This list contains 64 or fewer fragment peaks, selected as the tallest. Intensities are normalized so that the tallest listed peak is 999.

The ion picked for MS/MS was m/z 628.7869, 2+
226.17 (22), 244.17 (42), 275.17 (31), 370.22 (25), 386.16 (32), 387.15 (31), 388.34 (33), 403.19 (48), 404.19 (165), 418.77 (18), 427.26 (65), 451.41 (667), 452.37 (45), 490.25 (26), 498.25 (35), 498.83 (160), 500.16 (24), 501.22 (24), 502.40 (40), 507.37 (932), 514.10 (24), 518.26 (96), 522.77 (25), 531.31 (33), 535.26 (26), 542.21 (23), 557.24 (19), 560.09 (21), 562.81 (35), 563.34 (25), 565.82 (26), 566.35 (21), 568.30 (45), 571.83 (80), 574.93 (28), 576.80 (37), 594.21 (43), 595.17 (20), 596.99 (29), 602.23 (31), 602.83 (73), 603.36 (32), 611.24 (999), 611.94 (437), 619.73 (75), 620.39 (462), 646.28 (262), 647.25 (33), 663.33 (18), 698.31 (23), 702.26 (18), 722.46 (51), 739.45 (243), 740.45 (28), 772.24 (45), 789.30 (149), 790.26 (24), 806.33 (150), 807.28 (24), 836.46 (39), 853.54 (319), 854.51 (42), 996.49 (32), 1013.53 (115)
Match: NEC[Carbamidomethyl]NQC[Carbamidomethyl]K[TMTpro]
Estimated probability: 99%
Calculated monoisotopic mass: 1255.5610 Da | Precursor mass error: -1.4 ppm | Bonds covered: 6 of 6 | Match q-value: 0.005 | Protein: RNA-binding protein FUS (FUS, P35637) | Position in protein: 442-448 | Species: Homo sapiens | Precursor neutral mass: 1255.559 Da
Annotation: 611.24 (y2) | 507.37 (y5++) | 451.41 (y1) | 853.54 (y4) | 646.28 (b5) | 739.45 (y3) | 404.19 (b3) | 806.33 (b6) | 789.30 (b6-NH3) | 1013.53 (y5) | 518.26 (b4) | 571.83 (y6++) | 427.26 (y4++) | 722.46 (y3-NH3) | 452.37 (y1 iso1) | 854.51 (y4 iso1) | 244.17 (b2) | 836.46 (y4-NH3) | 647.25 (b5 iso1) | 386.16 (b3-H2O) | 996.49 (y5-NH3) | 740.45 (y3 iso1) | 490.25 (a4) | 501.22 (b4-NH3) | 790.26 (b6-NH3 iso1) | 807.28 (b6 iso1) | 500.16 (b4-H2O) | 226.17 (b2-H2O)

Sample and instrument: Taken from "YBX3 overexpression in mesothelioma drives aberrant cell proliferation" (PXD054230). The sample analysed here came from Homo sapiens. OOPS (AGPC phase partition) interfaces and inputs solubilised in RapiGest, reduced, alkylated, trypsin digested, TMTpro labelled, high-pH reverse-phase fractionated; nano-LC C18 on Orbitrap Eclipse, DDA with TMT MS2/MS3. Conditions of this sample: material: cultured cells; mixed conditions: mesothelioma patient-derived cell lines 7T, 8T, 13T and healthy primary control cells. The peptides come from proteins digested with trypsin. Fragmentation was carried out by CID. MS2 resolution: low (0.5 m/z tolerance).